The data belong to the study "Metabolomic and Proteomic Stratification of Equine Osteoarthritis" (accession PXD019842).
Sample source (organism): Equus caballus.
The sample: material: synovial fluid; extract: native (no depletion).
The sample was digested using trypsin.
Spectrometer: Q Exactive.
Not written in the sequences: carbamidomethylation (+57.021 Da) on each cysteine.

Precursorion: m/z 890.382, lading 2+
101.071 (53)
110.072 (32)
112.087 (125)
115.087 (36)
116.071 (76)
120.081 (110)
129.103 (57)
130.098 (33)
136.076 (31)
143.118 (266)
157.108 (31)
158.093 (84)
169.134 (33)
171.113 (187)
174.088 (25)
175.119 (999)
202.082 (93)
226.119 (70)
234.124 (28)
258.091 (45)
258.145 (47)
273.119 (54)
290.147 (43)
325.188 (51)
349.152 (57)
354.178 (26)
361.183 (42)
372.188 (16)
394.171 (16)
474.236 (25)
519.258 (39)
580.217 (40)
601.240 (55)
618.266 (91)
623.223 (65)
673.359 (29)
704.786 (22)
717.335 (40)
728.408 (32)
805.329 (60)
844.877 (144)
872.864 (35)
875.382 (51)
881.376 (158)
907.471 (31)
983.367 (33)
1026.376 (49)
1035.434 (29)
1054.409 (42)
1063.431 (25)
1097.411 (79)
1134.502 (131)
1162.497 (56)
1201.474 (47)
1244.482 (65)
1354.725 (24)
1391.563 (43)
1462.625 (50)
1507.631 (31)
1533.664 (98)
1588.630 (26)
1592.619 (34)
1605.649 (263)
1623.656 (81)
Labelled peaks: nothing assigned
Leading candidate: none found